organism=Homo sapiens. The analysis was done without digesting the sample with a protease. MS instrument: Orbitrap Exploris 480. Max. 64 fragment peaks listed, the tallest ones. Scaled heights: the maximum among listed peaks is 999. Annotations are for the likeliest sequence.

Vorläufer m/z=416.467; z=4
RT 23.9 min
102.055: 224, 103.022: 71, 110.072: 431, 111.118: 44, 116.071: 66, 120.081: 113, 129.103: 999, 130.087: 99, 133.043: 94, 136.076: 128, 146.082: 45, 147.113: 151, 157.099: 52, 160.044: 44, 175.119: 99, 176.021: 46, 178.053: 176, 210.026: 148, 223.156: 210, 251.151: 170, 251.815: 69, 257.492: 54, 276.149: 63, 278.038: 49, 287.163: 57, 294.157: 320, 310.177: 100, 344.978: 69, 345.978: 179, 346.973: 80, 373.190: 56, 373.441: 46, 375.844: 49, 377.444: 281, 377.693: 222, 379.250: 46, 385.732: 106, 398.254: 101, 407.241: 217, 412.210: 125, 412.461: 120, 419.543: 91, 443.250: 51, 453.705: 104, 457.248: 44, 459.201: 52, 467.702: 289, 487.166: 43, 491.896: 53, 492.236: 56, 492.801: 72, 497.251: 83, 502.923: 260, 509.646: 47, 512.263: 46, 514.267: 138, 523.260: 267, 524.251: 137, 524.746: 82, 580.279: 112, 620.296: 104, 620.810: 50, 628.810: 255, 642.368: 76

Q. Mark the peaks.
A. 147.113 [y1 +K]; 310.177 [y2 +Y]; 457.248 [y3 +F]; 514.267 [y4 +G]; 642.368 [y5 +K]; 385.732 [y6(2+) +K]; 257.492 [y6(3+)]; 443.250 [y7(2+) +D]; 523.260 [y8(2+) +C(+57.02)]; 580.279 [y9(2+) +N]; 628.810 [y10(2+) +P]; 419.543 [y10(3+)]; 502.923 [y12(3+) +HI]; 377.444 [y12(4+)]; 157.099 [b2 +GV]; 294.157 [b3 +H]; 407.241 [b4 +I]; 130.087 [y1-NH3]; 620.296 [y10-NH3(2+)]; 276.149 [b3-H2O]; 129.103 [a2]; 379.250 [a4]; 412.210 [prec-NH3(4+)]; 223.156 [HI-CO internal]; 251.151 [HI internal]; 487.166 [PNC(+57.02)D internal]; 110.072 [imm(H)]; 120.081 [imm(F)]; 133.043 [imm(C(cam))]; 136.076 [imm(Y)]; 377.693 [y12(4+)+i]; 412.461 [prec-NH3(4+)+i]

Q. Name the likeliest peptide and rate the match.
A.
  GVHIPNC(+57.02)DKKGFYK	0.99